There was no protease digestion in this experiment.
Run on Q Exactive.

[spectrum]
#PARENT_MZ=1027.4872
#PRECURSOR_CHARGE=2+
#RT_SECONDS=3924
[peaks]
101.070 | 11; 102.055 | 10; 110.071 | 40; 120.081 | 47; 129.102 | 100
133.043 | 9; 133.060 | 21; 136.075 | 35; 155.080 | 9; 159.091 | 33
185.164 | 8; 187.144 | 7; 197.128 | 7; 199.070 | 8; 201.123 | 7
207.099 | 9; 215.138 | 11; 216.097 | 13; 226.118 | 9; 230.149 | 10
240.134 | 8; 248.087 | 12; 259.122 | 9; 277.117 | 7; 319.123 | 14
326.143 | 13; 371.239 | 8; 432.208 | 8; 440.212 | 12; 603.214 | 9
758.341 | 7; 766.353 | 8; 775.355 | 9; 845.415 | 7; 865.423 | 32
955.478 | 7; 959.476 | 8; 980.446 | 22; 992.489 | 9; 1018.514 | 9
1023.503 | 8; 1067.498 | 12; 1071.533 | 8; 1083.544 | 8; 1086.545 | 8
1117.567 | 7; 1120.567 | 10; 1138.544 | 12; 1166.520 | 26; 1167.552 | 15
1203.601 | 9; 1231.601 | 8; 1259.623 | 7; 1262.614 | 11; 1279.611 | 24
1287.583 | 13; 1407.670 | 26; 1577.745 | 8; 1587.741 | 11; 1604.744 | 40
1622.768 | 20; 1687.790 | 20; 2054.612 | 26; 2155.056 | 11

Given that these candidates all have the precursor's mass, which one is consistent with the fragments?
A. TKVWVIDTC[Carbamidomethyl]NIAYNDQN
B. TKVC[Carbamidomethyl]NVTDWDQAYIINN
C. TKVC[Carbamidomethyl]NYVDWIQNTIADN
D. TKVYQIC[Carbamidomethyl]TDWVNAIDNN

TKVC[Carbamidomethyl]NYVDWIQNTIADN, candidate C.

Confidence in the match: 0.99
Assigned peaks: [(101.070, "immonium Q"), (133.043, "immonium C(cam)"), (133.060, "y1"), (136.075, "immonium Y"), (159.091, "immonium W"), (230.149, "b2"), (248.087, "y2"), (319.123, "y3"), (432.208, "y4"), (766.353, "b6"), (775.355, "y7"), (865.423, "b7"), (980.446, "b8"), (1166.520, "b9"), (1279.611, "b10"), (1407.670, "b11"), (1604.744, "b13-H2O"), (1622.768, "b13")]